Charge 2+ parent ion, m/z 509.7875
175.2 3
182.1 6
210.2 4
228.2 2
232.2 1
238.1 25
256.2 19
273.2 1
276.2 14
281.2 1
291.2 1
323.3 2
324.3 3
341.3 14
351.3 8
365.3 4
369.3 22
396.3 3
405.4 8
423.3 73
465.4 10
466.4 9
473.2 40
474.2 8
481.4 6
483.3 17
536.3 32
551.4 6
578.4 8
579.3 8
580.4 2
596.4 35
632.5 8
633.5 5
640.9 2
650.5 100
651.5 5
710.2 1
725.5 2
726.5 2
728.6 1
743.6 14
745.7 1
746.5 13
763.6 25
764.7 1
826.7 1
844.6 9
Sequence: RAHLTAHGR (high)
Modified residues: none | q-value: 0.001 | Order taken from the database: R1-A2, L4-A6, H7-G8
Fragment matches: 175.2 (y1); 210.2 (b2-H2O); 228.2 (b2); 351.3 (y3-H2O); 365.3 (b3); 369.3 (y3); 396.3 (y7^2+); 551.4 (a5); 632.5 (b6-H2O); 650.5 (b6); 651.5 (b6 iso1); 844.6 (b8)

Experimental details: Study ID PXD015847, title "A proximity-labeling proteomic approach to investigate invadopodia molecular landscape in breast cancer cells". The biological material was derived from Homo sapiens. Recorded for this sample: strain: MDA-MB-231; material: cells; extract: avidin pulldown of biotinylated proteins. Proteins were proteolysed with trypsin. Instrument for these spectra: LTQ Orbitrap Velos. The fragment scans are low resolution (about ±0.5 m/z).